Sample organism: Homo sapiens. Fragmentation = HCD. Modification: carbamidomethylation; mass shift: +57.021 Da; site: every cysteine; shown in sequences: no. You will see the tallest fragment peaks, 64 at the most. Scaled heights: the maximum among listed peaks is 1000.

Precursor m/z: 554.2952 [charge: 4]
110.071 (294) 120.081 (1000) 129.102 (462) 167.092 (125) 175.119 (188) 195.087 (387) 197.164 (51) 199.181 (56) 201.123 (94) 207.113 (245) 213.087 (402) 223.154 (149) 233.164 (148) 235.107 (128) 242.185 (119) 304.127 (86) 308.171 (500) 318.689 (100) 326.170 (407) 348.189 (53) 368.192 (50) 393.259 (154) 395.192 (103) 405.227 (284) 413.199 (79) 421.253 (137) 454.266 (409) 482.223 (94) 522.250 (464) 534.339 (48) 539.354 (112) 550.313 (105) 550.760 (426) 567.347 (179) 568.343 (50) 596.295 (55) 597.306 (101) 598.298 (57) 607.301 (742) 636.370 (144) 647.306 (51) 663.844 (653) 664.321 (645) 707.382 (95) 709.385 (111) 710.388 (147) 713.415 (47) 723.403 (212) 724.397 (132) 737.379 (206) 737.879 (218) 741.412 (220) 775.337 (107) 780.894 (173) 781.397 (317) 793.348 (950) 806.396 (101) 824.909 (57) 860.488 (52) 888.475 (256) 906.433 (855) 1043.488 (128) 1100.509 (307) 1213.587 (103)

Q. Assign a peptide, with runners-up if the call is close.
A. KIPDISSFLLGHIEGSDMVR (very strong, 99%)

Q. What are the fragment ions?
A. 175.12 -> y1+ | 405.23 -> y3+ | 793.35 -> y7+ | 906.43 -> y8+ | 1043.49 -> y9+ | 522.25 -> y9++ | 1100.51 -> y10+ | 550.76 -> y10++ | 1213.59 -> y11+ | 607.30 -> y11++ | 663.84 -> y12++ | 737.38 -> y13++ | 780.89 -> y14++ | 242.19 -> b2+ | 454.27 -> b4+ | 567.35 -> b5+ | 741.41 -> b7+ | 888.48 -> b8+ | 775.34 -> y7-H2O+ | 598.30 -> y11-H2O++ | 636.37 -> b6-H2O+ | 318.69 -> b6-H2O++ | 723.40 -> b7-H2O+ | 539.35 -> a5+ | 713.42 -> a7+ | 860.49 -> a8+ | 167.09 -> internal-GH-CO | 195.09 -> internal-GH | 201.12 -> internal-IS | 207.11 -> internal-SF-CO | 213.09 -> internal-PD | 235.11 -> internal-SF | 308.17 -> internal-LGH | 326.17 -> internal-IPD | 348.19 -> internal-SFL | 413.20 -> internal-PDIS | 421.25 -> internal-LLGH | 647.31 -> internal-PDISSF | 110.07 -> imm(H) | 120.08 -> imm(F) | 737.88 -> y13++ M+1 | 781.40 -> y14++ M+1

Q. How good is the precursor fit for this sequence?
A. The expected m/z is 554.2951, making the error +0.1 ppm.